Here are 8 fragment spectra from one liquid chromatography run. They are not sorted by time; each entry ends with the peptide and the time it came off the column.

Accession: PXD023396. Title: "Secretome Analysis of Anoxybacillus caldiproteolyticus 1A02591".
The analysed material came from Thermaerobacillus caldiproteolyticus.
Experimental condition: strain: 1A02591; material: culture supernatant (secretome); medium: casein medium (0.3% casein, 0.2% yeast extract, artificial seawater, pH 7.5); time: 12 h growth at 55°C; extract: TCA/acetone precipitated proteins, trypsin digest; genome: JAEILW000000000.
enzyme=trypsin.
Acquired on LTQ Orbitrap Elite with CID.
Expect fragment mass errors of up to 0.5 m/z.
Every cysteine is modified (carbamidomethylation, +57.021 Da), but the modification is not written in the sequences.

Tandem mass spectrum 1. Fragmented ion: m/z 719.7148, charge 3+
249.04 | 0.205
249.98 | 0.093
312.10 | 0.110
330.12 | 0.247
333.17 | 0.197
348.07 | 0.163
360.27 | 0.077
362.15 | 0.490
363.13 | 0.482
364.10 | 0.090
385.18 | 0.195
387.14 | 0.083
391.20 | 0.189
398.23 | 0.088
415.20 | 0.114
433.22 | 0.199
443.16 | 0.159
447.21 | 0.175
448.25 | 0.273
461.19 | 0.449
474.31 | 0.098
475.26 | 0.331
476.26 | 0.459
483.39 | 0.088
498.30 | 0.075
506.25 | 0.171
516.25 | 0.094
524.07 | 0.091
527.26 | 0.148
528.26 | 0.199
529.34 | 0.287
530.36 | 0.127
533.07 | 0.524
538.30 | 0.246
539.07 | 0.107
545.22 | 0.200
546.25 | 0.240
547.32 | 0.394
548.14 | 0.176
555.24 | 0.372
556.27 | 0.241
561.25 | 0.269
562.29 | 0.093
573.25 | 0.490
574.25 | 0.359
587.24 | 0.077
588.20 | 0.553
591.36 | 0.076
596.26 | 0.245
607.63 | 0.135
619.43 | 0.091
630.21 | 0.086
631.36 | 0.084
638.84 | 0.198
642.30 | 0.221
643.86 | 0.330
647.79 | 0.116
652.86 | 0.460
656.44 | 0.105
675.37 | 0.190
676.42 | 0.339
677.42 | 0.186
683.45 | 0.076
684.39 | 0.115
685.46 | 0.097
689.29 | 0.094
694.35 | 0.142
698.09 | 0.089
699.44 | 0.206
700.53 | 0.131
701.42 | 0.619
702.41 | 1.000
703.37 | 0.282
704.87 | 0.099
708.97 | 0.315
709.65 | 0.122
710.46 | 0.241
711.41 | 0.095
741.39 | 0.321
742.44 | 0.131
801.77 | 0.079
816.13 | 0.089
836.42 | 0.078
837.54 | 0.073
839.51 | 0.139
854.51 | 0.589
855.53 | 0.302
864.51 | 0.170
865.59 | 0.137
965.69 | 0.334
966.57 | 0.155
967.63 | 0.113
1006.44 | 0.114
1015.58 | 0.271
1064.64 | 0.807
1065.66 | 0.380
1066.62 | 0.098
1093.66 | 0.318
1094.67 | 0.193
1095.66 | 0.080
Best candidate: KVAEEHGITQPILVDNEHK
Confidence: confident
Also possible: none
Annotation: 527.26 [y(4)], 642.30 [y(5)], 741.39 [y(6)], 854.51 [y(7)], 1064.64 [y(9)], 533.07 [y(9) 2+], 965.69 [y(17) 2+], 694.35 [b(6)], 864.51 [b(8)], 483.39 [b(9) 2+], 1093.66 [b(10)], 547.32 [b(10) 2+], 708.97 [b(13) 2+], 816.13 [b(15) 2+], 836.42 [y(7)-H2O], 676.42 [b(6)-H2O], 742.44 [y(6) isotope], 855.53 [y(7) isotope], 1065.66 [y(9) isotope], 1094.67 [b(10) isotope]
Retention time: 43.7 min

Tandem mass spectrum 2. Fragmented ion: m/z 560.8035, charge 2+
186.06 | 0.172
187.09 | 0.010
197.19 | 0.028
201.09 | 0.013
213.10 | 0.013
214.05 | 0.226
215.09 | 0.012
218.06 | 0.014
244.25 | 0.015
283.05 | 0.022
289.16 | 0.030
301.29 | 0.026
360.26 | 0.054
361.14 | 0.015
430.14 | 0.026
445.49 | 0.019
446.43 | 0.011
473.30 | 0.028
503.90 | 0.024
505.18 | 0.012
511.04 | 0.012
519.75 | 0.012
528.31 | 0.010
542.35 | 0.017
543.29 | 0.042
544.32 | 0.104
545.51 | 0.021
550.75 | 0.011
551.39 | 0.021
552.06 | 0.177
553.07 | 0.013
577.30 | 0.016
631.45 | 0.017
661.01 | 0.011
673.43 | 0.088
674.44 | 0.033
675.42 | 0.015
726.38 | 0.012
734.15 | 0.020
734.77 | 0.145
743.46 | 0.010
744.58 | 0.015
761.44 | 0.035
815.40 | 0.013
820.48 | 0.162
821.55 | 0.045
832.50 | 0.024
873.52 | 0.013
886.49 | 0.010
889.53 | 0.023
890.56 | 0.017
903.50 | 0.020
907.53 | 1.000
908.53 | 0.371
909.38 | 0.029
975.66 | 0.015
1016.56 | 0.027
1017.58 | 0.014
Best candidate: NVSFEAIAAAK
Confidence: confident
Also possible: none
Annotation: 289.16 [y(3)], 360.26 [y(4)], 473.30 [y(5)], 544.32 [y(6)], 673.43 [y(7)], 820.48 [y(8)], 907.53 [y(9)], 503.90 [y(10) 2+], 214.05 [b(2)], 301.29 [b(3)], 761.44 [b(7)], 832.50 [b(8)], 903.50 [b(9)], 889.53 [y(9)-H2O], 197.19 [b(2)-NH3], 283.05 [b(3)-H2O], 430.14 [b(4)-H2O], 186.06 [a(2)], 552.06 [precursor-H2O 2+], 361.14 [y(4) isotope], 545.51 [y(6) isotope], 674.44 [y(7) isotope], 821.55 [y(8) isotope], 908.53 [y(9) isotope]
Retention time: 71.2 min

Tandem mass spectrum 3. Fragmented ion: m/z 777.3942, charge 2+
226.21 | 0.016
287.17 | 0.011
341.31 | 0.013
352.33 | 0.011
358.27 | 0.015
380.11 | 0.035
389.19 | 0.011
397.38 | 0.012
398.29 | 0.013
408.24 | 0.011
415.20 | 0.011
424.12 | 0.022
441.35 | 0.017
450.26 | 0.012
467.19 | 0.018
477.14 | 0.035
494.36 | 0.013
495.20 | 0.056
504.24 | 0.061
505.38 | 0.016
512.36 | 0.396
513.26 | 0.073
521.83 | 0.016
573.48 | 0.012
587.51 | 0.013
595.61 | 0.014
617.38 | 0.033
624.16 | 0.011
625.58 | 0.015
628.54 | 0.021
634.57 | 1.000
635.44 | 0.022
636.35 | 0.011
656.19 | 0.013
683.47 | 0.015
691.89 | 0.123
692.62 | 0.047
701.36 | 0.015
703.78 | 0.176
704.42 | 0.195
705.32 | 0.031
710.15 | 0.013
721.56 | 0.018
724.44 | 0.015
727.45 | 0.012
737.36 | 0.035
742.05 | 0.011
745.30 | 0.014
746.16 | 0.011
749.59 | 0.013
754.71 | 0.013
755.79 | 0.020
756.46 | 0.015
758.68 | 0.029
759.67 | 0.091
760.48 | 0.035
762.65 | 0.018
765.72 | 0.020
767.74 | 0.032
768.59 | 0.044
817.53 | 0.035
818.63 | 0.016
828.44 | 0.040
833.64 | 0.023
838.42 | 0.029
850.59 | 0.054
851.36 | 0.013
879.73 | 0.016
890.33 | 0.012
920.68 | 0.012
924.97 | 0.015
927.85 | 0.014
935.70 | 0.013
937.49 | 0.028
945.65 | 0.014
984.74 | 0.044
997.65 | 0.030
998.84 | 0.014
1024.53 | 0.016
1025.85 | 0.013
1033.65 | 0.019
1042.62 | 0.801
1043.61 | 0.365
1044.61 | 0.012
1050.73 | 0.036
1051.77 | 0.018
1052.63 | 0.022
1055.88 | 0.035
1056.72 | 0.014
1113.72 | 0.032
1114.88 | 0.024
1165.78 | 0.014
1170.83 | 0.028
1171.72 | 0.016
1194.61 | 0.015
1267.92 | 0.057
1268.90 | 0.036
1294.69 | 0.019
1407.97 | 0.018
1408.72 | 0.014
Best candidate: GNDPGAPQLSIDELK
Confidence: confident
Also possible: none
Annotation: 504.24 [y(4)], 617.38 [y(5)], 704.42 [y(6)], 817.53 [y(7)], 1042.62 [y(9)], 1113.72 [y(10)], 1170.83 [y(11)], 1267.92 [y(12)], 634.57 [y(12) 2+], 691.89 [y(13) 2+], 512.36 [b(6)], 737.36 [b(8)], 850.59 [b(9)], 937.49 [b(10)], 1050.73 [b(11)], 424.12 [b(5)-NH3], 495.20 [b(6)-NH3], 768.59 [precursor-H2O 2+], 505.38 [y(4) isotope], 513.26 [b(6) isotope], 705.32 [y(6) isotope], 818.63 [y(7) isotope], 1043.61 [y(9) isotope], 1051.77 [b(11) isotope], 1114.88 [y(10) isotope], 1171.72 [y(11) isotope], 1268.90 [y(12) isotope]
Retention time: 77.7 min

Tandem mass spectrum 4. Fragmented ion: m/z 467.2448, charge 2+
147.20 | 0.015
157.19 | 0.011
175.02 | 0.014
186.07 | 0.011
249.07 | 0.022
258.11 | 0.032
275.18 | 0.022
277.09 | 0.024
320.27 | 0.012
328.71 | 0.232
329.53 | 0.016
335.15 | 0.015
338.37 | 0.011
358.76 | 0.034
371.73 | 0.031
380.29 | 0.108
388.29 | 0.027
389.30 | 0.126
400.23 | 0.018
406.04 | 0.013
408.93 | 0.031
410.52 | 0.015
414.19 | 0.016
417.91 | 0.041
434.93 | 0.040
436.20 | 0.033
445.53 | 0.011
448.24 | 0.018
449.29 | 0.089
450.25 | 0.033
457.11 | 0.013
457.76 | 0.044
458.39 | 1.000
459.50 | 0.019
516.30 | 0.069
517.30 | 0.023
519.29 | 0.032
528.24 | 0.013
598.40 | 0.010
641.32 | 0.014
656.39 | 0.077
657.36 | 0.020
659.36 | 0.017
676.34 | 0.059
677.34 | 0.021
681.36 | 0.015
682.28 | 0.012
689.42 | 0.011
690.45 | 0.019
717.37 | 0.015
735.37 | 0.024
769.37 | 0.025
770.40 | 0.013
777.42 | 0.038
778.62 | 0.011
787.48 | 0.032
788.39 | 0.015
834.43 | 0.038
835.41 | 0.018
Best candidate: VGTCGAIQK
Confidence: confident
Also possible: none
Annotation: 275.18 [y(2)], 388.29 [y(3)], 516.30 [y(5)], 676.34 [y(6)], 777.42 [y(7)], 389.30 [y(7) 2+], 834.43 [y(8)], 417.91 [y(8) 2+], 787.48 [b(8)], 380.29 [y(7)-H2O 2+], 769.37 [b(8)-H2O], 458.39 [precursor-H2O 2+], 517.30 [y(5) isotope], 677.34 [y(6) isotope], 788.39 [b(8) isotope], 835.41 [y(8) isotope]
Retention time: 22.4 min

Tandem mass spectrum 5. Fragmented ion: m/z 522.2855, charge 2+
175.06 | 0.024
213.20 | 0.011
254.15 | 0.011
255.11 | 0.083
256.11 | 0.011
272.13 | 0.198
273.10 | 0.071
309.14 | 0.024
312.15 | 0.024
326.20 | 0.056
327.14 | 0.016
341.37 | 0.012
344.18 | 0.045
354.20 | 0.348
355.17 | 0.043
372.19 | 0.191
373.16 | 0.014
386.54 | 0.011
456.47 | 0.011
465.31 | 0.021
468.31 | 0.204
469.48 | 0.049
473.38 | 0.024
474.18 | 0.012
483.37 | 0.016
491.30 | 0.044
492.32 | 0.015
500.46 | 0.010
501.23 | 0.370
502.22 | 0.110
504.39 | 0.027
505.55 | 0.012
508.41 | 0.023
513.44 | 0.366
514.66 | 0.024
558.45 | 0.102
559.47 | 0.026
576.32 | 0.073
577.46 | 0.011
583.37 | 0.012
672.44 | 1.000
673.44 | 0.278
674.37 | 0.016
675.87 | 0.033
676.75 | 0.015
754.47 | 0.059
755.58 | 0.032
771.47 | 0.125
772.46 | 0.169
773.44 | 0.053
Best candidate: GGGTVFGPVPR
Confidence: confident
Also possible: none
Annotation: 175.06 [y(1)], 272.13 [y(2)], 468.31 [y(4)], 672.44 [y(6)], 771.47 [y(7)], 465.31 [y(9) 2+], 273.10 [b(4)], 372.19 [b(5)], 576.32 [b(7)], 772.46 [b(9)], 255.11 [b(4)-H2O], 501.23 [b(6)-H2O], 344.18 [a(5)], 491.30 [a(6)], 354.20 [b(5)-H2O or y(3)-NH3], 513.44 [precursor-H2O 2+], 373.16 [b(5) isotope], 469.48 [y(4) isotope], 502.22 [b(6)-H2O isotope], 577.46 [b(7) isotope], 773.44 [b(9) isotope]
Retention time: 60.9 min

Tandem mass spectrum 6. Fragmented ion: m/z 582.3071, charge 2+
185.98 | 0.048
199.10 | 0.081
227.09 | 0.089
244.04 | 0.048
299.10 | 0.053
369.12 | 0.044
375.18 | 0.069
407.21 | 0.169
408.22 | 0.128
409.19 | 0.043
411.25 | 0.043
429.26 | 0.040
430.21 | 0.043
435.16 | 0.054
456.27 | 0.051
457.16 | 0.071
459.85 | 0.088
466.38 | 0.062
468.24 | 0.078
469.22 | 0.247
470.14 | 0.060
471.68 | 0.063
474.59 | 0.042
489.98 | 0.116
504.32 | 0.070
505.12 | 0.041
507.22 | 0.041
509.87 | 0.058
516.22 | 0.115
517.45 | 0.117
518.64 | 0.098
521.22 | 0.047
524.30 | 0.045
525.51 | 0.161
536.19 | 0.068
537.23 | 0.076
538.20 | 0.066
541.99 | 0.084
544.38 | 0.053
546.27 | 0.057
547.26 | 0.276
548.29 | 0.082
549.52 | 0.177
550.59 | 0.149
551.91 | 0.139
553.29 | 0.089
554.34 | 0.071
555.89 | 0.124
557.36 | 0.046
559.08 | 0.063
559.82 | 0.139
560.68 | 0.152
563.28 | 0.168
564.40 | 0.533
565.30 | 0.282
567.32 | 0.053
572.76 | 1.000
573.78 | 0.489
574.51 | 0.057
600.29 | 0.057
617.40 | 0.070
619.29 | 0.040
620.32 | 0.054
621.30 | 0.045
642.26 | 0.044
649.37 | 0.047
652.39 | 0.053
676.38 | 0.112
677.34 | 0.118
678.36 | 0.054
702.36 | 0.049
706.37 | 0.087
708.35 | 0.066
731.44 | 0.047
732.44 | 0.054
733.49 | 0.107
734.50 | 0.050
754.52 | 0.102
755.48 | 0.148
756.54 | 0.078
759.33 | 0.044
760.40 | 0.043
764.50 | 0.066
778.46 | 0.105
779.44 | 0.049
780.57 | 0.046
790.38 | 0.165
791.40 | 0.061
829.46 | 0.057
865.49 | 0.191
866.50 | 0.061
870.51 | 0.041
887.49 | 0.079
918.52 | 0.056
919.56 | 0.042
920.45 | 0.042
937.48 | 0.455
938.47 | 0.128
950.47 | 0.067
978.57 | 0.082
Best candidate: LLFNEGDTVR
Confidence: confident
Also possible: none
Annotation: 375.18 [y(3)], 547.26 [y(5)], 676.38 [y(6)], 790.38 [y(7)], 937.48 [y(8)], 469.22 [y(8) 2+], 227.09 [b(2)], 617.40 [b(5)], 920.45 [y(8)-NH3], 600.29 [b(5)-NH3], 199.10 [a(2)], 548.29 [y(5) isotope], 791.40 [y(7) isotope], 938.47 [y(8) isotope]
Retention time: 69.3 min

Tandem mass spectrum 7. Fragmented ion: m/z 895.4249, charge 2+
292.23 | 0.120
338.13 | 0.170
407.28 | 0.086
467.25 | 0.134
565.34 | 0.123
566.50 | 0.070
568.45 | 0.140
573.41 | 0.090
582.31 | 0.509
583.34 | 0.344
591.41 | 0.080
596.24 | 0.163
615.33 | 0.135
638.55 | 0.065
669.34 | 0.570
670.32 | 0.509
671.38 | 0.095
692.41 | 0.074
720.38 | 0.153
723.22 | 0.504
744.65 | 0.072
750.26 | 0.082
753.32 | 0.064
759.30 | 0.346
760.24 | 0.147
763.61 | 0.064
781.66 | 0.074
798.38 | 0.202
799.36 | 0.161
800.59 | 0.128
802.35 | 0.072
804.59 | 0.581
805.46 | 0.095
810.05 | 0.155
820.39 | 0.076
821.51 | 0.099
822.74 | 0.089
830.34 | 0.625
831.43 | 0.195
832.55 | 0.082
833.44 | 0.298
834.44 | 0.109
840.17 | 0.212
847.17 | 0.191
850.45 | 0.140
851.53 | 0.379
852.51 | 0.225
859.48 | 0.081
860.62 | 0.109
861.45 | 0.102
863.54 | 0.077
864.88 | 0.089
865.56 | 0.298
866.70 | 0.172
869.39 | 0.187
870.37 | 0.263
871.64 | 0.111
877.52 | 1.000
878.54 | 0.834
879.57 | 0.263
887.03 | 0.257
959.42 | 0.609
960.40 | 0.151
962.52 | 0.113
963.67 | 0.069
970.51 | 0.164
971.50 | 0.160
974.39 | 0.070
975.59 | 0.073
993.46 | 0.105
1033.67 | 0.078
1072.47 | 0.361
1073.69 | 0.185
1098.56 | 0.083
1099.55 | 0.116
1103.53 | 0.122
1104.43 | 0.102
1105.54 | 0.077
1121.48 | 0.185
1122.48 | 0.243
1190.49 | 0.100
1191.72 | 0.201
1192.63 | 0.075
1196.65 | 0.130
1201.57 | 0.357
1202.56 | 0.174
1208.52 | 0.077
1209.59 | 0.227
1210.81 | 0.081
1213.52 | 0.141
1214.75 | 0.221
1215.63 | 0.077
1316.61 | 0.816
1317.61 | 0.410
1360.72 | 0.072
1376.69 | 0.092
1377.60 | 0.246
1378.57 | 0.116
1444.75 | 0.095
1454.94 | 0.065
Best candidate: ATIQYDQTAESPFYR
Confidence: confident
Also possible: none
Annotation: 338.13 [y(2)], 582.31 [y(4)], 669.34 [y(5)], 798.38 [y(6)], 869.39 [y(7)], 970.51 [y(8)], 1098.56 [y(9)], 1213.52 [y(10)], 1376.69 [y(11)], 692.41 [b(6)], 820.39 [b(7)], 1121.48 [b(10)], 1208.52 [b(11)], 467.25 [y(3)-H2O], 565.34 [y(4)-NH3], 802.35 [b(7)-H2O], 974.39 [b(9)-H2O], 975.59 [b(9)-NH3], 1103.53 [b(10)-H2O], 1190.49 [b(11)-H2O], 1104.43 [b(10)-H2O isotope]
Retention time: 71.4 min

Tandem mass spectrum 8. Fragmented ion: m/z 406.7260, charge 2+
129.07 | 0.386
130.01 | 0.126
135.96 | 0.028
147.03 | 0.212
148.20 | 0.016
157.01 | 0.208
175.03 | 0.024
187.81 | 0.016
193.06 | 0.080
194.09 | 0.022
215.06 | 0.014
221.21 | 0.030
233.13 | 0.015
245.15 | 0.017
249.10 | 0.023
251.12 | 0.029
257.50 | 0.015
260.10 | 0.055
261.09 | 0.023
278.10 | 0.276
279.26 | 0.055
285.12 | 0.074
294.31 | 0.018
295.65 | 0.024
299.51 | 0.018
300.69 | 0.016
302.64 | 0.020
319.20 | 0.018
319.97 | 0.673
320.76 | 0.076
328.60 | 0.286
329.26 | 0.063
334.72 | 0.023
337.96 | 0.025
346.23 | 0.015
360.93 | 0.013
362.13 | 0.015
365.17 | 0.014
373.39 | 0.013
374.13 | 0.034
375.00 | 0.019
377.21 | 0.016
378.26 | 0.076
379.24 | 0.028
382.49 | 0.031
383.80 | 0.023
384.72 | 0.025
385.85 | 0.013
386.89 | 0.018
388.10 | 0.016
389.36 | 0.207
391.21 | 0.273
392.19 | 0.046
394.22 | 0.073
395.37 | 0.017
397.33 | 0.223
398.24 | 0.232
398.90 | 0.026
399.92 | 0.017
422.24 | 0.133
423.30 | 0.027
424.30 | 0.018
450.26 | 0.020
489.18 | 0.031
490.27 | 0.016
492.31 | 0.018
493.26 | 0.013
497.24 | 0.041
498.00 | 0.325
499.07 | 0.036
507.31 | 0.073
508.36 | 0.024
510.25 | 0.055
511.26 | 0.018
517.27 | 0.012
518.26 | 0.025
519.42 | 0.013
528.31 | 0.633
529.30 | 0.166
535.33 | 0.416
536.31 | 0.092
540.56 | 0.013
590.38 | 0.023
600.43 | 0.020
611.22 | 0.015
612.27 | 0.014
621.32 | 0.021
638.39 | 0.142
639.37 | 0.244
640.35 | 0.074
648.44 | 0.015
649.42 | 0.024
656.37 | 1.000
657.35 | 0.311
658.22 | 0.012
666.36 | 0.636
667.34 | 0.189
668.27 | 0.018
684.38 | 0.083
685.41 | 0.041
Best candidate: GVQHLMK
Confidence: confident
Also possible: none
Annotation: 147.03 [y(1)], 278.10 [y(2)], 391.21 [y(3)], 528.31 [y(4)], 656.37 [y(5)], 328.60 [y(5) 2+], 157.01 [b(2)], 285.12 [b(3)], 422.24 [b(4)], 535.33 [b(5)], 666.36 [b(6)], 260.10 [y(2)-H2O], 639.37 [y(5)-NH3], 518.26 [b(5)-NH3], 649.42 [b(6)-NH3], 129.07 [a(2)], 394.22 [a(4)], 507.31 [a(5)], 638.39 [a(6) or y(5)-H2O], 392.19 [y(3) isotope], 423.30 [b(4) isotope], 529.30 [y(4) isotope], 536.31 [b(5) isotope], 640.35 [y(5)-NH3 isotope], 657.35 [y(5) isotope], 667.34 [b(6) isotope]
Retention time: 22.5 min